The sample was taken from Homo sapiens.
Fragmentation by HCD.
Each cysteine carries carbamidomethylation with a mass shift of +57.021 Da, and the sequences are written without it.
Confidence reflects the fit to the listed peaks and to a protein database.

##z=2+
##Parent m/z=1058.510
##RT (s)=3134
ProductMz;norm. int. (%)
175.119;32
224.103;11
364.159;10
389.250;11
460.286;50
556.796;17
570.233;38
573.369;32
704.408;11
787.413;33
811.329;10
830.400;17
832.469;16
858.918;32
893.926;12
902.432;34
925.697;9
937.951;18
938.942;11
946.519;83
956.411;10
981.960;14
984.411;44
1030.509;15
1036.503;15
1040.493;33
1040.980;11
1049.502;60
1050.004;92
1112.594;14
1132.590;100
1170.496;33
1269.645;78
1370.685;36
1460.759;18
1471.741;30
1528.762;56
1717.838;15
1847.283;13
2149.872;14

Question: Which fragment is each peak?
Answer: y(1) at 175.119; b(3)-18 at 224.103; y(3) at 389.250; y(4) at 460.286; b(7)-18 at 570.233; y(5) at 573.369; y(6) at 704.408; y(14)^2 at 830.400; y(7) at 832.469; y(15)^2 at 858.918; y(16)-17^2 at 893.926; y(16)^2 at 902.432; y(17)^2 at 937.951; y(8) at 946.519; b(11) at 984.411; prec-18^2 at 1049.502; prec-18^2 13C at 1050.004; y(9) at 1132.590; b(12) at 1170.496; y(10) at 1269.645; y(11) at 1370.685; y(12) at 1471.741; y(13) at 1528.762

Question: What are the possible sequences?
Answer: GPSASGMGTTHWNQMLATLR
Est. probability: 99%